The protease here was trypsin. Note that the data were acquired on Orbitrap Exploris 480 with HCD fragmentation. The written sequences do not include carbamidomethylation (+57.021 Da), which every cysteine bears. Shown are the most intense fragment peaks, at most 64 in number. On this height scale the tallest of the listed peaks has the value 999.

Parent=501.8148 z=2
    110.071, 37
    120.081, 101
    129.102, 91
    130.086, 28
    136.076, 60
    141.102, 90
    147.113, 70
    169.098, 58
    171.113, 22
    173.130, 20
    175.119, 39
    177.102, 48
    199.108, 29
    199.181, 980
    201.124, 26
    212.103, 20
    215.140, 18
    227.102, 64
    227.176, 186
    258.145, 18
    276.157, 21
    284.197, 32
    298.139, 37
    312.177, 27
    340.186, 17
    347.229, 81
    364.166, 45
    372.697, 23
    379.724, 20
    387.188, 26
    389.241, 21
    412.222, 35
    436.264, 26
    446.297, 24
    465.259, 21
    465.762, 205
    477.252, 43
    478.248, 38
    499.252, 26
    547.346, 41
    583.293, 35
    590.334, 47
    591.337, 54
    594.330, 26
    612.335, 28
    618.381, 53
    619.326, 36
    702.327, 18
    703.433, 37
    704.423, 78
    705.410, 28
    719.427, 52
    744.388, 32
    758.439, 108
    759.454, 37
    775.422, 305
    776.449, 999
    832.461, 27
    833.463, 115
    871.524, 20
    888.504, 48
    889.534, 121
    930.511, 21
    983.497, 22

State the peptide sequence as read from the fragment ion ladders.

The precursor at m/z 501.8148 with charge 2+ has a neutral mass of 1001.615 Da.

y series, C-terminal residue first, counted from water plus a proton (19.018):
y1 147.113: +128.095 = K
y3 347.229: +200.116 = tentatively L/I + S, or T + V, order unknown
y4 446.297: +99.068 = V
y5 547.346: +101.049 = T
y6 618.381: +71.035 = A
y7 719.427: +101.046 = T
y8 776.449: +57.022 = G
y9 889.534: +113.085 = L/I
From the final y ion to the full peptide (MH+): 113.09 = L/I

We read the b series from the N-terminus, starting from a proton (1.007):
b2 227.176: +226.169 = a mass that would fit L/I + L/I
b3 284.197: +57.021 = G

Partial sequence: LLGTATV[gap 200.116]K. Any L could be I.

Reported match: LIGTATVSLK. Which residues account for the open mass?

SL weighs 200.116, for the gap of 200.116.
Whole peptide: calculated 1001.612 Da, measured 1001.615.

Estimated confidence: 99%
What each peak is: y8 at 776.449; a2 at 199.181; b2 at 227.176; y9 at 889.534; y8-H2O at 758.439; y1-H2O at 129.102; y3 at 347.229; y1 at 147.113; y6 at 618.381; y7 at 719.427; y5 at 547.346; b3 at 284.197; y1-NH3 at 130.086; TV internal at 201.124; y9-H2O²⁺ at 436.264; y4 at 446.297; IG internal at 171.113; TV-CO internal at 173.130; y9-H2O at 871.524; y8-H2O²⁺ at 379.724